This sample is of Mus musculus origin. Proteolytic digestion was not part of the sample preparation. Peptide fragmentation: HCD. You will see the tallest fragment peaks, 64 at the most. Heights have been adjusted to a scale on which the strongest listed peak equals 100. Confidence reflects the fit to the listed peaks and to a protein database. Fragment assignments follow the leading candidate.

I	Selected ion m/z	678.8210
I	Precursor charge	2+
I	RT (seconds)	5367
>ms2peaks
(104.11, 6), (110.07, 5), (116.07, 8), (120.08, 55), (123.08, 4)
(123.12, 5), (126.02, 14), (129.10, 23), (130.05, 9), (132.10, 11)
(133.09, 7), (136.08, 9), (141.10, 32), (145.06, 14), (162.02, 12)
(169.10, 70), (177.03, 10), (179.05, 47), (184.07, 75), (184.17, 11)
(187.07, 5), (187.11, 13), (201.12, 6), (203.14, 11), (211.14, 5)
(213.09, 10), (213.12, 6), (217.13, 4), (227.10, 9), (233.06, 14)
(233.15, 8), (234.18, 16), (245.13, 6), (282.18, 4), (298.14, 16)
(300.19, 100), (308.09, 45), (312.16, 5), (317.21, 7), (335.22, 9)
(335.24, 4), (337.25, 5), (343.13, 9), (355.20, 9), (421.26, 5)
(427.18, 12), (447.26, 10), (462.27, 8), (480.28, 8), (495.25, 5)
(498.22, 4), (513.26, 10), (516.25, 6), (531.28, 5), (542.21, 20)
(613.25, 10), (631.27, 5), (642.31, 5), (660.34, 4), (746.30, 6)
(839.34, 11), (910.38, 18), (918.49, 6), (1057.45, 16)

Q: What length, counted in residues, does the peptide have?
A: Residues: 13.

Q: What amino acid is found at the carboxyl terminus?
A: Leucine or isoleucine (L/I)

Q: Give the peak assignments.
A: {"120.08": "F immonium", "132.10": "y1", "141.10": "a2", "169.10": "b2", "203.14": "y2", "282.18": "y3-H2O", "298.14": "internal PEA", "300.19": "y3", "312.16": "internal PDV", "427.18": "internal PDVD", "447.26": "y4", "498.22": "b5", "542.21": "internal PDVDD", "613.25": "b6", "839.34": "b8", "910.38": "b9", "1057.45": "b10"}

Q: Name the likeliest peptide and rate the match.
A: APDVDDPEAFPAL (prob. 99%)

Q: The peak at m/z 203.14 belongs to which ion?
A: Peak at m/z 203.14, assigned y2: the last 2 residues (AL), charge 1+.